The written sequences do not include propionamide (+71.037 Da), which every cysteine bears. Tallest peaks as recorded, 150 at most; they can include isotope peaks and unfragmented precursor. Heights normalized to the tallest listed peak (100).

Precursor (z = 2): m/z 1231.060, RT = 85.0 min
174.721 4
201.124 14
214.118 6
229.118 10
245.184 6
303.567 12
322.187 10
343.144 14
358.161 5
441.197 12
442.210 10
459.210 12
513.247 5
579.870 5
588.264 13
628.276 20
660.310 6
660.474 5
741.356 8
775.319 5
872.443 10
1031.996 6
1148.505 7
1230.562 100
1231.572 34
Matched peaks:
y2 +LI: 245.184
y8: 872.443
b2 +DI: 229.118
b3 +E: 358.161
b4 +T: 459.210
b4-H2O: 441.197
b5-H2O: 588.264
a2: 201.124
int. NV: 214.118
int. PMN: 343.144
int. PMNV: 442.210
int. PMNVA: 513.247
int. PMNVAD: 628.276
Potential peptides:
1. DIETFYNTTVEEM[Oxidation]PMNVADLI 90%
Mods: oxidation on M13 | Formula: C107H165N23O39S2 | Theoretical neutral mass: 2460.1076 Da | Matched intensity: 41% | Bond coverage: 5 of 20 | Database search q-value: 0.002 | Source protein: Eukaryotic initiation factor 4A-II (EIF4A2, Q3SZ65) | Residues: 387-407 | Neutral mass: 2460.105 Da | Order not shown by the fragments: D1-I2, F5-M13, P14-D19

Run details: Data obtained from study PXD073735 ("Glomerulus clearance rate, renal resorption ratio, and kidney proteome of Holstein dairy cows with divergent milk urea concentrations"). Sampled organism(s): Bos taurus. The sample: strain: German Holstein; material: kidney cortex and medulla; medium: total mixed ration, 15% crude protein. Protease: trypsin. The measurements were made on Q Exactive HF.